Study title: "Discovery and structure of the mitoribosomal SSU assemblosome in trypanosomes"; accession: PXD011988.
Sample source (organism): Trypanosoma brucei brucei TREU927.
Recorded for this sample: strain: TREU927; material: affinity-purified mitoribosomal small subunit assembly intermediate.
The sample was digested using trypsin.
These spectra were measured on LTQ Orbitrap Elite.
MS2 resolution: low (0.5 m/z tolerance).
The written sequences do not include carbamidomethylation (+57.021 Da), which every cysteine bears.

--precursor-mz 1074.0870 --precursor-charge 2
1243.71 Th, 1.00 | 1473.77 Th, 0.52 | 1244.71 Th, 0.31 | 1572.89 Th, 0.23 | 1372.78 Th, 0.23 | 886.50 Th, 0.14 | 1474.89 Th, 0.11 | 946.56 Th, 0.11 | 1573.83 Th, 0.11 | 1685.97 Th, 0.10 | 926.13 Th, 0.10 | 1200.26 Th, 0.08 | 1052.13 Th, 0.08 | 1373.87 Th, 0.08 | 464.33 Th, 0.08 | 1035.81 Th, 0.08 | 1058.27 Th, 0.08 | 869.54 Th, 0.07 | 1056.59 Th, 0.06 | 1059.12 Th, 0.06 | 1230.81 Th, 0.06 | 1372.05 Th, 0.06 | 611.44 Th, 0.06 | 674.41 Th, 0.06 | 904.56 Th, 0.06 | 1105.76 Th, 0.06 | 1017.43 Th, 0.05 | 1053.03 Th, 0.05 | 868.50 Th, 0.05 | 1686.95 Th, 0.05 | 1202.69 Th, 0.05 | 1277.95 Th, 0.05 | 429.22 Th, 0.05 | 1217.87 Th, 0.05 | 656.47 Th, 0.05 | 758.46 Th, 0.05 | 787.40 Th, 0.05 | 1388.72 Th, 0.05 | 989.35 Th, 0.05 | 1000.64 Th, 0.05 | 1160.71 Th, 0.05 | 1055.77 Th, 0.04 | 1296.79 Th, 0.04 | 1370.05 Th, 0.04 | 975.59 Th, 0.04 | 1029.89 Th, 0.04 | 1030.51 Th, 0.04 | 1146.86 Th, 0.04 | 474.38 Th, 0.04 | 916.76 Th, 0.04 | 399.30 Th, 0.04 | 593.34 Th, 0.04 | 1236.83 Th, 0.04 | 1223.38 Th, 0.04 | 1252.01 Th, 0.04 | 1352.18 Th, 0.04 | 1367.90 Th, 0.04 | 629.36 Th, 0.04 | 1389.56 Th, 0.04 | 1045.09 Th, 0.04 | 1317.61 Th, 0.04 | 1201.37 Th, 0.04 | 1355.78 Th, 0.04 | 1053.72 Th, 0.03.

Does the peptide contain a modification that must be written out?
No, none to report.

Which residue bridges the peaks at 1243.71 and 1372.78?
Spacing 129.07 -> glutamate (E), residue mass 129.04.

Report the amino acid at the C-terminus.
R (arginine).

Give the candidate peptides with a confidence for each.
FQSVLVTEPTVEETISVLR
ID confidence: 0.99

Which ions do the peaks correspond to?
474.38 (y4), 946.56 (y8), 1243.71 (y11), 1372.78 (y12), 1473.77 (y13), 1572.89 (y14), 1685.97 (y15), 1000.64 (y18^2), 674.41 (b6), 904.56 (b8), 1355.78 (y12-NH3), 656.47 (b6-H2O), 758.46 (b7-NH3), 886.50 (b8-H2O), 1244.71 (y11+i), 1373.87 (y12+i), 1474.89 (y13+i), 1573.83 (y14+i), 1686.95 (y15+i)

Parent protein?
ATP-dependent Clp protease subunit, heat shock protein 78 (HSP78), putative (10C8.315, Q587G1), residues 269 to 287.

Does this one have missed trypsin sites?
Missed sites: 0.

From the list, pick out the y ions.
y4, y8, y11, y12, y13, y14, y15 and y18.

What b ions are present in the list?
b6 and b8.